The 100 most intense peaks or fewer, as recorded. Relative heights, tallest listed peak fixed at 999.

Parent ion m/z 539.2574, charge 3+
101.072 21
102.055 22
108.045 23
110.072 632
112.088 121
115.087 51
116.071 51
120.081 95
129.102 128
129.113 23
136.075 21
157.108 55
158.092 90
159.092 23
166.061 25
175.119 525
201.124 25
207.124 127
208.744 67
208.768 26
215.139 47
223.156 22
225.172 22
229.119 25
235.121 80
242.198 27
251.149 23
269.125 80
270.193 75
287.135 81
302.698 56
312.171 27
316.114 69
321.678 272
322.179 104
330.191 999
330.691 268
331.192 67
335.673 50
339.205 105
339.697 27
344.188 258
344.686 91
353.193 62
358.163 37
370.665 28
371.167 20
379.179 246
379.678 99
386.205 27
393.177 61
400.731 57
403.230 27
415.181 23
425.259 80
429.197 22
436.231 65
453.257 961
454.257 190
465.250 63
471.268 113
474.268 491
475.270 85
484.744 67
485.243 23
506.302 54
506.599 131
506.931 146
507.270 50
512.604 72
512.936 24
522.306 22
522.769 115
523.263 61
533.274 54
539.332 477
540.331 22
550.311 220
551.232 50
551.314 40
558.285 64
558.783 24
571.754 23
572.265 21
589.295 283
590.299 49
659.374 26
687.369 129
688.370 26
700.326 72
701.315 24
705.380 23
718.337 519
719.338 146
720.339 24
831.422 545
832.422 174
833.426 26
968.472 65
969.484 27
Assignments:
  175.119 y1 +R
  403.230 y3 +VE
  474.268 y4 +A
  589.295 y5 +D
  718.337 y6 +E
  831.422 y7 +L
  968.472 y8 +H
  484.744 y8^2
  533.274 y9^2 +P
  270.193 b2 +RI
  551.232 b4 +S[+79.9663]N
  393.177 b6^2 +PH
  571.754 b9^2 +LED
  157.108 y1-H2O
  158.092 y1-NH3
  287.135 y2-NH3
  386.205 y3-NH3
  572.265 y5-NH3
  700.326 y6-H2O
  701.315 y6-NH3
  453.257 b4-H3PO4
  550.311 b5-H3PO4
  687.369 b6-H3PO4
  344.188 b6-H3PO4^2
  400.731 b7-H3PO4^2
  465.250 b8-H3PO4^2
  522.769 b9-H3PO4^2
  558.285 b10-H3PO4^2
  129.113 a1
  242.198 a2
  506.599 precursor-H3PO4^3
  201.124 int(VE-CO)
  207.124 int(PH-CO)
  223.156 int(HL-CO)
  229.119 int(VE)
  235.121 int(PH)
  251.149 int(HL)
  316.114 int(EDA)
  358.163 int(LED)
  415.181 int(EDAV)
  429.197 int(LEDA)
  102.055 immonium E
  110.072 immonium H
  112.088 immonium R-NH3
  344.686 b6-H3PO4^2+i
  454.257 b4-H3PO4+i
  475.270 y4+i
  485.243 y8^2+i
  506.931 precursor-H3PO4^3+i
  507.270 precursor-H3PO4^3+2i
  551.314 b5-H3PO4+i
  558.783 b10-H3PO4^2+i
  590.299 y5+i
  688.370 b6-H3PO4+i
  719.338 y6+i
  720.339 y6+2i
  832.422 y7+i
  833.426 y7+2i
  969.484 y8+i
What it could be:
* RIS[+79.9663]NPHLEDAVER	99%
Monoisotopic mass: 1614.7515 Da
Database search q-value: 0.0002
Protein: Mannitol-1-phosphate 5-dehydrogenase (NCU07318, Q7SA44)
Location: 289-301
Species: Neurospora crassa
Order not fixed by the main ion series: R1-I2, S3-N4, V11-E12

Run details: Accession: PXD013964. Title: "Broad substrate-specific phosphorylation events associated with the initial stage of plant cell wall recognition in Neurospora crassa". Source species: Neurospora crassa. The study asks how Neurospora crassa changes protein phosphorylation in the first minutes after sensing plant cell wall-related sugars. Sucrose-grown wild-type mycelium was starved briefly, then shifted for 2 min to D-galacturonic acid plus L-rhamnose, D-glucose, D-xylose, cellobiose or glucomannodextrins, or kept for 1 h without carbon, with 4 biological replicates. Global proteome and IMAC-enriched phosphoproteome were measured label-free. The sample: strain: FGSC 2489; genotype: wild type; medium: Vogel's salts, pre-grown on 2% sucrose; treatment: D-galacturonic acid + L-rhamnose; dose: 1 mM each; time: 2 minute; extract: IMAC phosphopeptide enrichment. Digestion of the proteins employed trypsin. The instrument was Q Exactive.